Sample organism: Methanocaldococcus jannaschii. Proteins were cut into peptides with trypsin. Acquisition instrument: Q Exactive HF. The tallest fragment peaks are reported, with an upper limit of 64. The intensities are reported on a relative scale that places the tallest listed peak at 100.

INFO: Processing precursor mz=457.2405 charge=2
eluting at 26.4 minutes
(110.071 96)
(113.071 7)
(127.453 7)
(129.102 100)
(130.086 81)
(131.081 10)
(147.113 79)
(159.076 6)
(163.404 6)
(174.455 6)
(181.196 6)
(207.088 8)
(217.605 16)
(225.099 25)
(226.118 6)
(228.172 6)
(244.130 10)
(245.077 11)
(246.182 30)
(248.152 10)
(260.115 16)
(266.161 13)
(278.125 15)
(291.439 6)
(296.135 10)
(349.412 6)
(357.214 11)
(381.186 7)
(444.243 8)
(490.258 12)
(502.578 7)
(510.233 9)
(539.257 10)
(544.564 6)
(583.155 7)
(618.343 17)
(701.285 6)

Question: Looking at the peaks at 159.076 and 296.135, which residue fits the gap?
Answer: Gap of 137.059 observed, consistent with residue mass 137.059 for histidine (H).

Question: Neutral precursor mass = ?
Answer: 912.466 Da, from (m/z − 1.00728) × 2.

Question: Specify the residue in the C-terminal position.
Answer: It is lysine (K).

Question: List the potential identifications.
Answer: ASHKDEVK
Reliability: very strong

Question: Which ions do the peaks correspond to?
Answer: 147.113 -> y1, 246.182 -> y2, 618.343 -> y5, 159.076 -> b2, 296.135 -> b3, 539.257 -> b5, 129.102 -> y1-H2O, 130.086 -> y1-NH3, 228.172 -> y2-H2O, 357.214 -> y3-H2O, 278.125 -> b3-H2O, 131.081 -> a2, 207.088 -> internal SH-H2O, 225.099 -> internal SH, 244.130 -> internal KD, 245.077 -> internal DE, 266.161 -> internal HK, 381.186 -> internal HKD, 510.233 -> internal HKDE, 110.071 -> immonium H

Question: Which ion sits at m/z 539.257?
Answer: The peak at m/z 539.257 is the ion b5, which here means the first 5 residues (ASHKD), charge 1+.